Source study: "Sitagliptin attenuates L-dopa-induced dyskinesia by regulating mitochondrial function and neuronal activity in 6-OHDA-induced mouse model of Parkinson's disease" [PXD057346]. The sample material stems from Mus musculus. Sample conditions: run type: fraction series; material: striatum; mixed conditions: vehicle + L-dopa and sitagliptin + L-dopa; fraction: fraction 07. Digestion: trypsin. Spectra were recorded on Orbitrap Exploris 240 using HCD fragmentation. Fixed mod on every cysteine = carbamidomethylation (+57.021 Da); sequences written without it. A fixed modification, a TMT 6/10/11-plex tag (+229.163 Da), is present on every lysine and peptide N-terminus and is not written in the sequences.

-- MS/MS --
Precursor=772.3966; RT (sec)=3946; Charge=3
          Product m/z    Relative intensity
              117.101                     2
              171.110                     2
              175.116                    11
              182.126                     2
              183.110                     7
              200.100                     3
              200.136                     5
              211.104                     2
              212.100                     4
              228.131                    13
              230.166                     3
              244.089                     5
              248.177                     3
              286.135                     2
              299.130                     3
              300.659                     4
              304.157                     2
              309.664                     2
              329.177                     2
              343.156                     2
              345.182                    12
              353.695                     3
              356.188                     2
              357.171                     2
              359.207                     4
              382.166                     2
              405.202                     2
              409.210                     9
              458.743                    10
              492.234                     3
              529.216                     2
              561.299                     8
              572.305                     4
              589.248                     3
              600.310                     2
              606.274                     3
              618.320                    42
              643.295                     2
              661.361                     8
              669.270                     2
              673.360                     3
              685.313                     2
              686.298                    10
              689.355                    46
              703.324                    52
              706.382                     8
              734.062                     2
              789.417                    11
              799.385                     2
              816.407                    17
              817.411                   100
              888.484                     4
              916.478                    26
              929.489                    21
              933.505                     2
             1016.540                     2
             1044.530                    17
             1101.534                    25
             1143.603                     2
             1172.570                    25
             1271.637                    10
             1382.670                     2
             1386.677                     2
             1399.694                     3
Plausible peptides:
1. ETTGAQVQVAGDLLPNSTER - 0.99
Molecular formula: C94[13C]4H164N27[15N]O36
Mass error: -12.4 ppm
Bond coverage: 17 of 19
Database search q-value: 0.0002
Source protein: Poly(rC)-binding protein 4 (Pcbp4, P57724)
Protein positions: 129-148
Precursor neutral mass: 2314.168 Da
Matched peaks: 817.411 b6, 703.324 y6, 689.355 b5, 618.320 b4, 916.478 b7, 1172.570 y11, 1101.534 y10, 929.489 y8, 1044.530 b8, 816.407 y7, 228.131 internal-QV, 175.116 y1, 789.417 a6, 686.298 y6-17, 1271.637 y12, 561.299 b3, 661.361 a5, 244.089 internal-AGD, 200.136 internal-QV-28, 888.484 a7, 212.100 internal-PN, 359.207 b1, 230.166 cleaved tag, 589.248 y5-17, 299.130 internal-PNS, 606.274 y5, 200.100 internal-AQ, 1399.694 y13, 492.234 y4, 529.216 internal-PNSTE, 357.171 internal-AGDL, 1382.670 y13-17, 799.385 y7-17, 286.135 internal-GDL, 343.156 internal-VAGD, 171.110 internal-VA, 600.310 b4-18, 1016.540 a8, 304.157 y2, 685.313 y6-18, 405.202 y3, 356.188 internal-QVQ, 1386.677 b12, 1143.603 b9